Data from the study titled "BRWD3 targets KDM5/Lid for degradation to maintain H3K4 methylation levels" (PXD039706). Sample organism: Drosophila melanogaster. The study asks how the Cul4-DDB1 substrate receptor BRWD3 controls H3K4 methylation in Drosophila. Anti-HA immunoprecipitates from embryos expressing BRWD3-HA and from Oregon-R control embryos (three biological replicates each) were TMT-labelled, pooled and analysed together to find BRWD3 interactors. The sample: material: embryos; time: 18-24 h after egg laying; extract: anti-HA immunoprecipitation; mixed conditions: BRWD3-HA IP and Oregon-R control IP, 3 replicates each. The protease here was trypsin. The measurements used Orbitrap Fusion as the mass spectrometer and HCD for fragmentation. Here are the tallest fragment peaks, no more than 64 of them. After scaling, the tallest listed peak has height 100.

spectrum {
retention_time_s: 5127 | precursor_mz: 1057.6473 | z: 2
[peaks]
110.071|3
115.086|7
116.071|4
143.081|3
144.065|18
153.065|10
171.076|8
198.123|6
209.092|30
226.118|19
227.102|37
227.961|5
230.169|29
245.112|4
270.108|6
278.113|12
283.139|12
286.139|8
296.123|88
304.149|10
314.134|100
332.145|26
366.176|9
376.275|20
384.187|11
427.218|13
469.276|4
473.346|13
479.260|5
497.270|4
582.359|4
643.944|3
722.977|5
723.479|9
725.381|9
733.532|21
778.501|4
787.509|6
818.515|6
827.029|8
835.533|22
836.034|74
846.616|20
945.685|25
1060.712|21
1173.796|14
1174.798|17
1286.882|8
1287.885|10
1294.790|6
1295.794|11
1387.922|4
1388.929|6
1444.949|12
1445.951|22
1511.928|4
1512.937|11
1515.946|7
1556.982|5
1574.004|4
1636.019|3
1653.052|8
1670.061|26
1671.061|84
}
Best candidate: [Acetyl]-TTSIPQGTLLDVLK[TMT6plex]K[TMT6plex] (confidence 99%)
Mods: acetylation on the N-terminus, a TMT 6/10/11-plex tag on K14 and a TMT 6/10/11-plex tag on K15 | Molecular formula: C90[13C]8H170N20[15N]2O28 | Error: +1.7 ppm | Cleavages seen: 13 of 14 | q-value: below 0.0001 | Neutral mass: 2113.280 Da | Stretches of unproven order: P5-Q6
Assignments: 116.071 [a1+], 144.065 [b1+], 198.123 [int. PQ-CO], 226.118 [int. PQ], 227.102 [b2-H2O+], 230.169 [tag ion], 245.112 [b2+], 283.139 [int. PQG], 304.149 [a3+], 314.134 [b3-H2O+], 332.145 [b3+], 376.275 [y1+], 384.187 [int. PQGT], 427.218 [b4-H2O+], 497.270 [int. PQGTL], 643.944 [y7++], 722.977 [y9++], 733.532 [y2+], 778.501 [y10-NH3++], 835.533 [y11++], 846.616 [y3+], 945.685 [y4+], 1060.712 [y5+], 1173.796 [y6+], 1174.798 [y6+ isotope], 1286.882 [y7+], 1287.885 [y7+ isotope], 1387.922 [y8+], 1388.929 [y8+ isotope], 1444.949 [y9+], 1670.061 [y11+]